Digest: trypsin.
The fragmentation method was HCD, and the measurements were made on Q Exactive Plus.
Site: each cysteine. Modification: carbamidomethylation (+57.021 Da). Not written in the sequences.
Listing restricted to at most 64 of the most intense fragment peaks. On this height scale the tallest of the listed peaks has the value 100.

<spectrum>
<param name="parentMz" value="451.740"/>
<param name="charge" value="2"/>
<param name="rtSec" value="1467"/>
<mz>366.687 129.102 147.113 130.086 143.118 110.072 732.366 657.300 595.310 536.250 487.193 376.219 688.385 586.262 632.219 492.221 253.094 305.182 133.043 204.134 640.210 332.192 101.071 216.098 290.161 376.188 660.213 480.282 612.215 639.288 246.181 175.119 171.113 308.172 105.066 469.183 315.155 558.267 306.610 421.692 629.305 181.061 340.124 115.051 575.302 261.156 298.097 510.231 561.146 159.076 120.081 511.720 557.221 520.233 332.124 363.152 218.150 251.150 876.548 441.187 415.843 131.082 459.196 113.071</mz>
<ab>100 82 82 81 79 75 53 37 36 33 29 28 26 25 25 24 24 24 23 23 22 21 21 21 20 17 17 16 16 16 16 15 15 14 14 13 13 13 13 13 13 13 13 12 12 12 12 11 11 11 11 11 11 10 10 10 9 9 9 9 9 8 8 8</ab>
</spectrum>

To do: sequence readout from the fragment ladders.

With m/z 451.740 and charge 2+, the precursor has a neutral mass of 901.465 Da.

The y ions, taken from the C-terminus, build up from water plus a proton (19.018):
y1 147.113: +128.095 = K
y2 246.181: +99.068 = V
y4 480.282: +234.101 = a mass that would fit A + Y, or F + S, or H + P
y5 595.310: +115.028 = D
y6 732.366: +137.056 = H
MH+ minus the last y ion: 170.11 = a mass that would fit A + V, or G + L/I

b series, read from the N-terminus, beginning at a proton (1.007):
b2 171.113: +170.106 = a mass that would fit A + V, or G + L/I
b3 308.172: +137.059 = H
b5 510.231: +202.059 = a mass that would fit A + M, or D + S
b6 657.300: +147.069 = F
Subtracting water and the last b ion from MH+: 227.16 = a mass that would fit K + V

Between the cleavages of b 510.231 and y 480.282, by the precursor mass: 87.03 = S

Result: [170.106]HDSFVK, incomplete where a mass is shown.

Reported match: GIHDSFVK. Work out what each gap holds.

GI accounts for the 170.106 gap (calc. 170.106).
Total: 901.466 Da calculated, 901.465 Da from the precursor.

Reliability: 99%
Peaks accounted for: 366.69 y6^2; 129.10 y1-H2O; 147.11 y1; 130.09 y1-NH3; 143.12 a2; 110.07 H immonium; 732.37 y6; 657.30 b6; 595.31 y5; 487.19 internal-HDSF; 376.22 y3-NH3; 492.22 b5-H2O; 253.09 internal-HD; 290.16 b3-H2O; 480.28 y4; 639.29 b6-H2O; 246.18 y2; 171.11 b2; 308.17 b3; 629.31 a6; 340.12 internal-HDS; 510.23 b5; 120.08 F immonium; 251.15 internal-IH